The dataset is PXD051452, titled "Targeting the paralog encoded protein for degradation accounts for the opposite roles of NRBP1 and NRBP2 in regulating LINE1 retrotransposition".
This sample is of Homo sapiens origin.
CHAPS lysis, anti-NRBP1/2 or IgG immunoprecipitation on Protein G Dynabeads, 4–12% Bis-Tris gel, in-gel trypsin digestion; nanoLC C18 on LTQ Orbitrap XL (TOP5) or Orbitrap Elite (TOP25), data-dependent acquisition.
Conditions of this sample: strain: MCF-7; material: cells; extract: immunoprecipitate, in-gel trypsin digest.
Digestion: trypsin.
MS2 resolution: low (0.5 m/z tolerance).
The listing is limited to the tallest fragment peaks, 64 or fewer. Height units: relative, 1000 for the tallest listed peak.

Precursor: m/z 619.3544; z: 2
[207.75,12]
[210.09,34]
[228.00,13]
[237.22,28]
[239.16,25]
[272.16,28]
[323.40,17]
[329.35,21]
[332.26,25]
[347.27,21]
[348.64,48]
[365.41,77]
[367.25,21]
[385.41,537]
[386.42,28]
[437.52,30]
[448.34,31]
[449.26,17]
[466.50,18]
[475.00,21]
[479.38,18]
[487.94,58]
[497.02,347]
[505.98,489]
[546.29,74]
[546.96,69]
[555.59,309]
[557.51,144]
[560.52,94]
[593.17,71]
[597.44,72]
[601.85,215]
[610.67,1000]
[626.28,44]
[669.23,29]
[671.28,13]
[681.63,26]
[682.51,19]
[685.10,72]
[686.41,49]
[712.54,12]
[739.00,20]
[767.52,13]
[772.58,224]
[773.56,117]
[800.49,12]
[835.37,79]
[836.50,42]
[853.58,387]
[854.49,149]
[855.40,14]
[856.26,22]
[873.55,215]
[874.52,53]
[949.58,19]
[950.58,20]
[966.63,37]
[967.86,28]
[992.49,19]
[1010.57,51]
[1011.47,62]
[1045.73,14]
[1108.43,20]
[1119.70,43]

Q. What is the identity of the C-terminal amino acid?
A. R, arginine.

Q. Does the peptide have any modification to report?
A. None to report.

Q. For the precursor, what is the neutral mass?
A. 1236.694 Da, the result of (m/z minus 1.00728) times 2.

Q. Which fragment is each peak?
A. 610.67 precursor-H2O^2, 385.41 y3, 505.98 y9^2, 853.58 b8, 497.02 y9-H2O^2, 555.59 y10^2, 772.58 y7, 873.55 y8, 854.49 b8+i, 557.51 y5, 773.56 y7+i, 365.41 b3, 874.52 y8+i, 1010.57 y9, 966.63 b9, 448.34 b4-H2O, 437.52 y8^2, 386.42 y3+i, 272.16 y2, 681.63 b6, 347.27 b3-H2O

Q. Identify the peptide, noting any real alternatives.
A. {"KVHTSKGDLPR": "almost certain"}